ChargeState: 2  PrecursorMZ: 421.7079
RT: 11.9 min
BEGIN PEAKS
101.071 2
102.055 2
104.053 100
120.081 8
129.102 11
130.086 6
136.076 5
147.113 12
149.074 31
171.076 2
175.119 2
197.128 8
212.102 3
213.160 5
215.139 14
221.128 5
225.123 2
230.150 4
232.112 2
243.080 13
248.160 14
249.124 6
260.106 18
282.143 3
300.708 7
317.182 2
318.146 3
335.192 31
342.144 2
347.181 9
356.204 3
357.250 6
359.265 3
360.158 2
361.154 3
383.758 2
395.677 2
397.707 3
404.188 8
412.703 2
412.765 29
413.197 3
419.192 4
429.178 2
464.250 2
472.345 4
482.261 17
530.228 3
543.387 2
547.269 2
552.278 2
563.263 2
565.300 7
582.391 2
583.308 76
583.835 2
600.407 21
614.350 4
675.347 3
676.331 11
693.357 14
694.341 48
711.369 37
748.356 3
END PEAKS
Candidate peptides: {"MQTFSTK": 0.99}
Elemental formula: C36H59N9O12S
Precursor error: +1.0 ppm
Explained intensity: 67%
Cleavages seen: 6 of 6
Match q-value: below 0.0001
Order not fixed by the main ion series: none
Labelled peaks:
* 104.053 = immonium M
* 583.308 = y5
* 694.341 = y6-NH3
* 711.369 = y6
* 335.192 = y3
* 260.106 = b2
* 482.261 = y4
* 693.357 = y6-H2O
* 248.160 = y2
* 243.080 = b2-NH3
* 147.113 = y1
* 129.102 = y1-H2O
* 347.181 = y6-H2O(2+)
* 120.081 = immonium F
* 565.300 = y5-H2O
* 249.124 = TF internal
* 130.086 = y1-NH3
* 221.128 = TF-CO internal
* 230.150 = y2-H2O
* 413.197 = precursor-NH3(2+)
* 361.154 = b3
* 464.250 = y4-H2O
* 412.703 = precursor-H2O(2+)
* 317.182 = y3-H2O
* 101.071 = immonium Q
* 232.112 = a2

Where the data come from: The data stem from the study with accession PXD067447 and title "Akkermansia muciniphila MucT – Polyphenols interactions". The sample under study is from Akkermansia muciniphila ATCC BAA-835. Sample details: strain: MucT (ATCC BAA-835); material: cells; medium: basal medium; treatment: vehicle control; time: 12 h. Cleavage enzyme: trypsin. Instrument and fragmentation method: Orbitrap Exploris 480, HCD.